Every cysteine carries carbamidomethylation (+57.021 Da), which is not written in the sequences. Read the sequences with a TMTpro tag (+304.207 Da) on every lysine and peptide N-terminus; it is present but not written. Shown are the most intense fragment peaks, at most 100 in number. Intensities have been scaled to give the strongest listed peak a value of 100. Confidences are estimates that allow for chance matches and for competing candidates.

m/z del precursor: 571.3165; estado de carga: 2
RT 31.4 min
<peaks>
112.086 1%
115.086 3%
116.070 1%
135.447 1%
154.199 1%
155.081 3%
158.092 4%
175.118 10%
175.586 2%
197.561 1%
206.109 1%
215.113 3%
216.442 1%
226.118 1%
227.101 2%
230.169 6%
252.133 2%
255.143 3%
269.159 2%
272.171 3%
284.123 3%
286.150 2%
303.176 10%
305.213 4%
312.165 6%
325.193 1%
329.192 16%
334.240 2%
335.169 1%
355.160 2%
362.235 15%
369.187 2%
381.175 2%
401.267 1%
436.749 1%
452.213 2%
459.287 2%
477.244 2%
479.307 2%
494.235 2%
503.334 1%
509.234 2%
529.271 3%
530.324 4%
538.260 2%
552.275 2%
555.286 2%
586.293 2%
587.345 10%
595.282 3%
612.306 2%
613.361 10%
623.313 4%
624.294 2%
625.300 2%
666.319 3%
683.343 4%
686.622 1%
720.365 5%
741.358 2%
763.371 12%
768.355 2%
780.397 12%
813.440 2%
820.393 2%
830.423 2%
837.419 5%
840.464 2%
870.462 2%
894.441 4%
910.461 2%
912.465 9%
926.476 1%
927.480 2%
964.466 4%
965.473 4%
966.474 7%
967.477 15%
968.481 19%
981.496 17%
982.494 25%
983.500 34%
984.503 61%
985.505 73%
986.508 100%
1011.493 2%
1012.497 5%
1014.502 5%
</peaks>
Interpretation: GPPGP(ox)SGPR [likely]
Labelled peaks: 175.12 (y1+) | 272.17 (y2+) | 329.19 (y3+) | 529.27 (y5+) | 586.29 (y6+) | 683.34 (y7+) | 780.40 (y8+) | 362.24 (b1+) | 459.29 (b2+) | 613.36 (b4+) | 813.44 (b6+) | 870.46 (b7+) | 158.09 (y1-NH3+) | 255.14 (y2-NH3+) | 312.17 (y3-NH3+) | 666.32 (y7-NH3+) | 763.37 (y8-NH3+) | 334.24 (a1+) | 112.09 (Imm-R-NH3) | 305.21 (tag ion)

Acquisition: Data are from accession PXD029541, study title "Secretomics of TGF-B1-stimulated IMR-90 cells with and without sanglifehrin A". Species: Homo sapiens. Recorded for this sample: strain: IMR-90; material: lung fibroblast culture supernatant (secretome); method: TMT multiplexed, Orbitrap Fusion Lumos; extract: tryptic peptides. Digest: trypsin.